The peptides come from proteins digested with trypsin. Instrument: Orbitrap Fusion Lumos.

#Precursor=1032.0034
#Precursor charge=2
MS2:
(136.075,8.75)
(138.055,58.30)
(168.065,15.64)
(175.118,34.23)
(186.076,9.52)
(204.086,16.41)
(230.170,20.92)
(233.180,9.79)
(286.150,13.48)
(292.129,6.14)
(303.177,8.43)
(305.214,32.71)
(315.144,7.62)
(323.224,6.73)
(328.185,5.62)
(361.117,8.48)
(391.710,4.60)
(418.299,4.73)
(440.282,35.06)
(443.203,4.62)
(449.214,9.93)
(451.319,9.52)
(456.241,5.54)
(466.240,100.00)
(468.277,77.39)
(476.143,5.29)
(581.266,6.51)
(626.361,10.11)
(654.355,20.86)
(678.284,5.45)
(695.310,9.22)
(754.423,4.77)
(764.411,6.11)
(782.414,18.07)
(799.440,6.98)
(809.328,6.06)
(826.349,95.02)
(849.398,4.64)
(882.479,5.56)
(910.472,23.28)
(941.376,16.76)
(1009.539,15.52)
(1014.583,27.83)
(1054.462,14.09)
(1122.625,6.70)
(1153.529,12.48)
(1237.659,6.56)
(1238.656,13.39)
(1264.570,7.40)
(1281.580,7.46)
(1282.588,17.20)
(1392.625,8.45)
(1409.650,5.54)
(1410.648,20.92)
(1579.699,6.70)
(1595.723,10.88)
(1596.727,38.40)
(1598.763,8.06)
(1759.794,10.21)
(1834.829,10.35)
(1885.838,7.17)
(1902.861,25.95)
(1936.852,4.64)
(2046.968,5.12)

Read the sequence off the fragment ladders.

Precursor m/z 1032.0034 at 2+ works out to 2061.992 Da neutral mass.

y ions in order from the C-terminus, measured from water plus a proton (19.018):
y1 175.118: +156.100 = R
y2 303.177: +128.059 = Q
y3 466.240: +163.063 = Y
y4 581.266: +115.026 = D
y5 695.310: +114.044 = N
y6 826.349: +131.039 = M
y7 941.376: +115.027 = D
y8 1054.462: +113.086 = L/I
y9 1153.529: +99.067 = V
y10 1281.580: +128.051 = Q
y11 1409.650: +128.070 = Q
y12 1595.723: +186.073 = W
Subtract the last y ion from the whole peptide (MH+): 467.28 = Y with the terminal +304.21

Reading from the N-terminal end, the b series starts at a proton (1.007):
b1 468.277: +467.270 = Y with the terminal +304.21
b2 654.355: +186.078 = W
b3 782.414: +128.059 = Q
b4 910.472: +128.058 = Q
b5 1009.539: +99.067 = V
b6 1122.625: +113.086 = L/I
b7 1237.659: +115.034 = D

Peptide: [TMTpro]-YWQQVIDMNDYQR | calculated mass: 2061.990 Da. The masses do not tell L from I, so that choice is not read from the ladders.

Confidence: 99%
Peak labels:
466.240  y3
826.349  y6
468.277  b1
440.282  a1
175.118  y1
305.214  whole tag
910.472  b4
654.355  b2
782.414  b3
941.376  y7
1009.539  b5
1054.462  y8
286.150  y2-NH3
1153.529  y9
1595.723  y12
626.361  a2
449.214  y3-NH3
695.310  y5
136.075  imm(Y)
361.117  int. DMN
1392.625  y11-NH3
303.177  y2
315.144  int. WQ
1281.580  y10
1264.570  y10-NH3
1122.625  b6
1237.659  b7
581.266  y4
292.129  int. YQ
764.411  b3-H2O
809.328  y6-NH3
328.185  int. VID
882.479  a4
456.241  int. QVID
1409.650  y11
678.284  y5-NH3
476.143  int. DMND
754.423  a3
443.203  int. WQQ